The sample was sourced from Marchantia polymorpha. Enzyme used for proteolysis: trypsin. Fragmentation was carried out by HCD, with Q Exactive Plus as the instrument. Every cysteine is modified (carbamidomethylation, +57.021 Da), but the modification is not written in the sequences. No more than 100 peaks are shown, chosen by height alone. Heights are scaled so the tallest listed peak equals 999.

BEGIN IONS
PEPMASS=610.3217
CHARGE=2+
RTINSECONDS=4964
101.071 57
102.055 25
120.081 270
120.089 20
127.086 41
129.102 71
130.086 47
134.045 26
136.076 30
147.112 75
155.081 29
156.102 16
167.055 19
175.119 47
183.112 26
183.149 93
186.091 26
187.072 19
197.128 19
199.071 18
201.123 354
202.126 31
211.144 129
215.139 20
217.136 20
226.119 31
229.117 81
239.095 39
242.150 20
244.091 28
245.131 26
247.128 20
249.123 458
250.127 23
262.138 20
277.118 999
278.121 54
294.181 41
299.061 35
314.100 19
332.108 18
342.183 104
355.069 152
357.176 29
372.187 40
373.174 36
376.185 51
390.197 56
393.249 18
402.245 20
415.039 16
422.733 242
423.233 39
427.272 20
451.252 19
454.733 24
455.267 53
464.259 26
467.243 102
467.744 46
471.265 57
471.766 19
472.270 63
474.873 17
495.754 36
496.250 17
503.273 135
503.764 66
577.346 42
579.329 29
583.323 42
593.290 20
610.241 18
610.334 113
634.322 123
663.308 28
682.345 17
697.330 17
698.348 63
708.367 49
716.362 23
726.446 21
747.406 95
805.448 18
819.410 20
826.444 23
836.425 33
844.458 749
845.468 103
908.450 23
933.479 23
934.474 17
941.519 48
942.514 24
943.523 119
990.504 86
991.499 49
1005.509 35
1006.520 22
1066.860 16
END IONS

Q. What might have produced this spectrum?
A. FEVPLMIQDK
Conf.: 99%

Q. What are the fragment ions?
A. 101.071 = Q immonium | 102.055 = E immonium | 120.081 = F immonium | 129.102 = y1-18 | 130.086 = y1-17 | 147.112 = y1 | 183.149 = internal PL-28 | 197.128 = internal VP | 201.123 = internal EV-28 | 202.126 = internal EV-28 iso1 | 211.144 = internal PL | 217.136 = internal LM-28 | 229.117 = internal EV | 242.150 = internal IQ | 244.091 = internal QD | 245.131 = internal LM | 249.123 = a2 | 250.127 = a2 iso1 | 262.138 = y2 | 277.118 = b2 | 278.121 = b2 iso1 | 342.183 = internal PLM | 357.176 = internal IQD | 372.187 = y3-18 | 373.174 = y3-17 | 376.185 = b3 | 390.197 = y3 | 422.733 = y7^2 | 423.233 = y7^2 iso1 | 455.267 = internal PLMI | 472.270 = y8^2 | 583.323 = internal PLMIQ | 634.322 = y5 | 698.348 = internal PLMIQD | 747.406 = y6 | 826.444 = y7-18 | 844.458 = y7 | 845.468 = y7 iso1 | 943.523 = y8